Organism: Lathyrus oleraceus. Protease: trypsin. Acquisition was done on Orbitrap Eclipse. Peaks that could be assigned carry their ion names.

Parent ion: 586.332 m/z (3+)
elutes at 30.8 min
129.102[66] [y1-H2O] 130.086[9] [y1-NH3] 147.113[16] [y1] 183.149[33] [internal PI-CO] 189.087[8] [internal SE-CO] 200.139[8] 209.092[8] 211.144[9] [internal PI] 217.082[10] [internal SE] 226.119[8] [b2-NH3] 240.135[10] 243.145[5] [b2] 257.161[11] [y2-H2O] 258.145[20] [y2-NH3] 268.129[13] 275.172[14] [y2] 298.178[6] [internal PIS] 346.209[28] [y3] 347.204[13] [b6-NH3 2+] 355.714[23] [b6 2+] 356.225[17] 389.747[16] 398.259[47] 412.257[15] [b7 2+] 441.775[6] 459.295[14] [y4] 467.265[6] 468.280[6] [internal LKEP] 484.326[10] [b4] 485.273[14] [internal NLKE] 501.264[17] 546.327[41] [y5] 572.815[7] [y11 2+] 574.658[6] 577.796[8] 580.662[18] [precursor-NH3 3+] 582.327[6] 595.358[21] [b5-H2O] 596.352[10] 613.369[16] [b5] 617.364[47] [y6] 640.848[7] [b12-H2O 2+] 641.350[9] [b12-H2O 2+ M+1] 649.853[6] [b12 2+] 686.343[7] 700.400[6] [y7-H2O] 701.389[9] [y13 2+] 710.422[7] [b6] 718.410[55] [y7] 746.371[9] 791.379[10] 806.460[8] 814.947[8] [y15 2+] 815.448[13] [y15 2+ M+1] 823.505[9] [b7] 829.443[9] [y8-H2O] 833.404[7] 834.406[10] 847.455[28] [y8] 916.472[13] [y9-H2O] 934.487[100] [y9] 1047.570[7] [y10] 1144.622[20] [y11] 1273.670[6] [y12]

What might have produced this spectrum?
* KNLKEPISETASLAQK [0.99]

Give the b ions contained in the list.
b2, b4, b5, b6, b7 and b12.